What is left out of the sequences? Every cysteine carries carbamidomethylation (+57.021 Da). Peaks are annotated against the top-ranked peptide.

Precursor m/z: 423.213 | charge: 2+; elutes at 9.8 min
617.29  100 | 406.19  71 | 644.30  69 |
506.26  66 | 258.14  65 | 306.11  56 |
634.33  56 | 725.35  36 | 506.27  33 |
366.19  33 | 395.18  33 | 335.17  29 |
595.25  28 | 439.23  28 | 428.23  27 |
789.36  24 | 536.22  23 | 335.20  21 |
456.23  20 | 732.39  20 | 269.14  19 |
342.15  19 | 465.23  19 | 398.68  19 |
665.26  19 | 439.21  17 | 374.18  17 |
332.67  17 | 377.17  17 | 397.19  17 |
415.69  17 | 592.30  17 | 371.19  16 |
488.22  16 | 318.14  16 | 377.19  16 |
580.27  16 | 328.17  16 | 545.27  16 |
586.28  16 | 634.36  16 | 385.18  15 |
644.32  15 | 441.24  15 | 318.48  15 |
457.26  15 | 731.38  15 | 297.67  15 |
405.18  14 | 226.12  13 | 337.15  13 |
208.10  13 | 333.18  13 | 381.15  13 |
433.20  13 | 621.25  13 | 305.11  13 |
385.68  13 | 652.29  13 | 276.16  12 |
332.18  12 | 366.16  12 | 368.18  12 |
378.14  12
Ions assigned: 258.14 (y2-H2O), 276.16 (y2), 366.19 (y6++), 439.23 (b4), 488.22 (internal QVME), 506.26 (y4), 617.29 (y5-NH3), 634.33 (y5), 731.38 (y6)
ID: NPQVMEK - 98%
Modified residues: none | Monoisotopic mass: 844.4113 Da | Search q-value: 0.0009 | From protein: GDP-perosamine synthase (BruAb1_0544, Q57EK4) | Protein's organism: Brucella abortus | Precursor neutral mass: 844.411 Da | Order not fixed by the main ion series: E6-K7

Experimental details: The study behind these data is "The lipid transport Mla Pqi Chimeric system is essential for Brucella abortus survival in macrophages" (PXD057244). In terms of species, the sample is from Brucella abortus. Conditions of this sample: material: cell lysate; extract: Strep-tag affinity pull-down of MpcA (MagStrep XT beads). Cleavage enzyme: trypsin. For these measurements the instrument was timsTOF Pro.